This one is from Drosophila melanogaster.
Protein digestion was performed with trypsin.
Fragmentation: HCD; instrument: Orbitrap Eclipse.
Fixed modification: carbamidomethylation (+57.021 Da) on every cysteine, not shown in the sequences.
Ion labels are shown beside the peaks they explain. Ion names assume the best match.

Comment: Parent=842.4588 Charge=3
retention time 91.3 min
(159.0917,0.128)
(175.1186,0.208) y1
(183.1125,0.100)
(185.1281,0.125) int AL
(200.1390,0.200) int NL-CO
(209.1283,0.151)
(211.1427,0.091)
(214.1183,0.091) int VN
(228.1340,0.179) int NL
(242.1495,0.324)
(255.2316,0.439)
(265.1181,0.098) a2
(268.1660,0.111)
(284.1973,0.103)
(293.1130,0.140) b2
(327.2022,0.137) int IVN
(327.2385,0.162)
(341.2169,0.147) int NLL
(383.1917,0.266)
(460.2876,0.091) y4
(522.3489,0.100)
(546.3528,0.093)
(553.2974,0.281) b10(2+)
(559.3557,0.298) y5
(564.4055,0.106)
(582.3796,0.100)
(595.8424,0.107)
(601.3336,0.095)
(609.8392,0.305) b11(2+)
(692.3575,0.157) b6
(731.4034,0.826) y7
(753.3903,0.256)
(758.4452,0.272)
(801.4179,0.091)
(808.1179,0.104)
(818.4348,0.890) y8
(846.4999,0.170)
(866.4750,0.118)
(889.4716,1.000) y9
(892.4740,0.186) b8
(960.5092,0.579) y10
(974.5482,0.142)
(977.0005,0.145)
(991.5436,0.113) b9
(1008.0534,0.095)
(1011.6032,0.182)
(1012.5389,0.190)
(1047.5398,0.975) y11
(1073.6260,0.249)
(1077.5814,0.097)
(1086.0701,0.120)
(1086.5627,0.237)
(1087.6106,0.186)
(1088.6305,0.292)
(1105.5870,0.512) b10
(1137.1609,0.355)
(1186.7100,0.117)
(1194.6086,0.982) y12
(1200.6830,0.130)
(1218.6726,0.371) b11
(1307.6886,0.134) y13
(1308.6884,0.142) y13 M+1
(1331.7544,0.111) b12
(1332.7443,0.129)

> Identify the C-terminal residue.
Arginine, written R.

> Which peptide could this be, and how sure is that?
YETKGLSIVNLLFSAASGDVTALR
Est. probability: 99%